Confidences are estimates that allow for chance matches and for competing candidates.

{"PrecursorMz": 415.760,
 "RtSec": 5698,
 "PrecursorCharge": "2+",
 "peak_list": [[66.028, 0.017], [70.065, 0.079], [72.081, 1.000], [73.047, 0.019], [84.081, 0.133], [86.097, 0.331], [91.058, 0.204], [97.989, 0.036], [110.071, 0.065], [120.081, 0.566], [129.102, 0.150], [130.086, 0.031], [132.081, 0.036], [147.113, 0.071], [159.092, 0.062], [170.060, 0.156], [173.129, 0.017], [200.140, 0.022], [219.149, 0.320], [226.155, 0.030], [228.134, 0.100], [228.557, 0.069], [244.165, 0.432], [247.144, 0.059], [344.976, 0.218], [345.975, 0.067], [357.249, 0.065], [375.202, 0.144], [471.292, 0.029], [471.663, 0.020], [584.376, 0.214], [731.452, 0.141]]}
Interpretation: VFINLPK - secure
Explained intensity: 80%
Bond coverage: 6 of 6
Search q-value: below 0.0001
Identified fragments:
Imm-P 70.065
Imm-V 72.081
Imm-K-NH3 84.081
Imm-L/I 86.097
Imm-F 120.081
y1-H2O 129.102
y1-NH3 130.086
y1 147.113
IN-CO internal 200.140
a2 219.149
y2-H2O 226.155
IN internal 228.134
y2 244.165
b2 247.144
y3 357.249
FIN internal 375.202
y4 471.292
y5 584.376
y6 731.452

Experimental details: The sample was prepared from Caenorhabditis elegans. Sample conditions: material: whole animals, neuronal proteins labelled by TurboID; genotype: pan-neuronal pkc-1(A160E) gain of function; pan-neuronal TurboID; time: young adult; extract: streptavidin-enriched proteins, total peptides. The protease here was trypsin. The instrument in this experiment was Q Exactive HF; ions were fragmented by HCD.